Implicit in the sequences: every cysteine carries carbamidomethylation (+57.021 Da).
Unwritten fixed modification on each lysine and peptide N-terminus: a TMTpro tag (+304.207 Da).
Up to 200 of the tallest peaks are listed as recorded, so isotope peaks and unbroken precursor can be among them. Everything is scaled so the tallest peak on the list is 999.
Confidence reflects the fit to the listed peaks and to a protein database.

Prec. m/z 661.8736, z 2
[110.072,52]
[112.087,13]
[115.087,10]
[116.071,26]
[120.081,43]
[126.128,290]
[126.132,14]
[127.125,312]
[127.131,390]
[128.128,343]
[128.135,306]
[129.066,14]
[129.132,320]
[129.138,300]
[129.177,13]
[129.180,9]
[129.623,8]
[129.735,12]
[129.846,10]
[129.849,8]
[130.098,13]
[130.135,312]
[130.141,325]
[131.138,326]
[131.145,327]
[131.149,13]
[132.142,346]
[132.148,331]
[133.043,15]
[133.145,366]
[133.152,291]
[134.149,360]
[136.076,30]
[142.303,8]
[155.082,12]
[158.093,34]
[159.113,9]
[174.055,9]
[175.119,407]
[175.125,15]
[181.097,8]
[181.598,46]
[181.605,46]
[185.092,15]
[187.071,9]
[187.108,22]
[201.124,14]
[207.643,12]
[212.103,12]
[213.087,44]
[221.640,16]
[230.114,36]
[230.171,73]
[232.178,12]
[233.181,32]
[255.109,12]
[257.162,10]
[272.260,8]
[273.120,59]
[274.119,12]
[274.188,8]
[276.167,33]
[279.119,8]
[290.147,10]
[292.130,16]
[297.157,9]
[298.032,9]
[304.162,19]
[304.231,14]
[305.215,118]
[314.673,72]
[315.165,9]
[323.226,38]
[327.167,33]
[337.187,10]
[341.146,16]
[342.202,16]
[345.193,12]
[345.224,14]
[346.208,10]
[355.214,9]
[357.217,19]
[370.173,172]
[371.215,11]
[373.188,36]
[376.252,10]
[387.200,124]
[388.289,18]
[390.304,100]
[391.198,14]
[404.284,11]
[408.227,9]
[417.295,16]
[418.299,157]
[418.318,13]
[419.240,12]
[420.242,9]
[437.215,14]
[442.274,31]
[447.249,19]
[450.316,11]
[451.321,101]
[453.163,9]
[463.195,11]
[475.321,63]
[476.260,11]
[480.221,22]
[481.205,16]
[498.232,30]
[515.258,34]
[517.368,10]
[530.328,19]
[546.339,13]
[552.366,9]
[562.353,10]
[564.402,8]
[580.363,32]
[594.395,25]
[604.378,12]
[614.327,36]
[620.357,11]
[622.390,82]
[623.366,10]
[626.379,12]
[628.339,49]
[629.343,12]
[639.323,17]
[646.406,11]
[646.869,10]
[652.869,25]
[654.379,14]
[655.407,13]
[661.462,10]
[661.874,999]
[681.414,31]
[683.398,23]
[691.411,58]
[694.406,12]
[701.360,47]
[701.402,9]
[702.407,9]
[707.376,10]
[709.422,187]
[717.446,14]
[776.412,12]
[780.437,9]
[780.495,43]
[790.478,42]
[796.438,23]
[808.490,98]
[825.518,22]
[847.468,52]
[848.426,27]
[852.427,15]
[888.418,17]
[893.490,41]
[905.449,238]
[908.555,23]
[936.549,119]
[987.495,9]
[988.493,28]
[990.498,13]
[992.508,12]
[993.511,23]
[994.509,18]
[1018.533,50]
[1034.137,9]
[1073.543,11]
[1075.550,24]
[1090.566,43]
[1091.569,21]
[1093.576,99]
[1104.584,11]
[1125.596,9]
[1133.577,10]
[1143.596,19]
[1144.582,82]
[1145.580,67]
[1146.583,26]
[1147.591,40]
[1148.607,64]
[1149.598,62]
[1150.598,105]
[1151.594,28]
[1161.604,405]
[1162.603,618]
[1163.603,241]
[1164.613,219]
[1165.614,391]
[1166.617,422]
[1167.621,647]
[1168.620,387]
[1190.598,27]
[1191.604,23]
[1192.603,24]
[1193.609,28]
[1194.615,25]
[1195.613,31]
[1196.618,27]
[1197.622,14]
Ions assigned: imm R-NH3 = 112.087, imm F = 120.081, reporter ion = 126.128, reporter ion = 126.132, reporter ion = 127.125, reporter ion = 127.131, reporter ion = 128.128, reporter ion = 128.135, reporter ion = 129.132, reporter ion = 129.138, reporter ion = 130.135, reporter ion = 130.141, reporter ion = 131.138, reporter ion = 131.145, reporter ion = 131.149, reporter ion = 132.142, reporter ion = 132.148, reporter ion = 133.145, reporter ion = 133.152, reporter ion = 134.149, y1-NH3 = 158.093, y1 = 175.119, y2-NH3 = 273.120, internal-GFS-H2O = 274.119, y2 = 290.147, internal-GFS = 292.130, internal-SVQ-H2O = 297.157, cleaved tag = 305.215, internal-SVQ = 315.165, internal-QPD = 341.146, y3-NH3 = 370.173, y3 = 387.200, a1 = 390.304, internal-GFSV = 391.198, b1 = 418.299, b2 = 475.321, y4-NH3 = 498.232, y4 = 515.258, a3 = 594.395, b3-H2O = 604.378, y5 = 614.327, b3 = 622.390, p-H2O++ = 652.869, p++ = 661.874, b4-H2O = 691.411, y6 = 701.360, b4 = 709.422, a5 = 780.495, b5-H2O = 790.478, b5 = 808.490, y7 = 848.426, y8-NH3 = 888.418, y8 = 905.449, a6 = 908.555, b6 = 936.549
Peptide matches:
1. IGFSVQPDR	confident
Formula: C53[13C]7H96N14[15N]2O17
Calculated mass: 1321.7315 Da
Error: +0.9 ppm
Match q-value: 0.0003
Protein: E3 ubiquitin-protein ligase UBR5 (Ubr5, Q80TP3)
Precursor neutral mass: 1321.733 Da
Stretches of unproven order: none

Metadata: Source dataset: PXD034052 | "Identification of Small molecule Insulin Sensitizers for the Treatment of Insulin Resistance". Sample from Mus musculus. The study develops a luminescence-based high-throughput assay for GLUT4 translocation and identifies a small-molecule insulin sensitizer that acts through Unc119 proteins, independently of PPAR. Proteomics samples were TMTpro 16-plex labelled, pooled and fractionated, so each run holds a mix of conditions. The sample: multiplex: pooled TMTpro-16plex channels of mixed experimental conditions. Digestion: trypsin. Which instrument and fragmentation? Orbitrap Eclipse and HCD.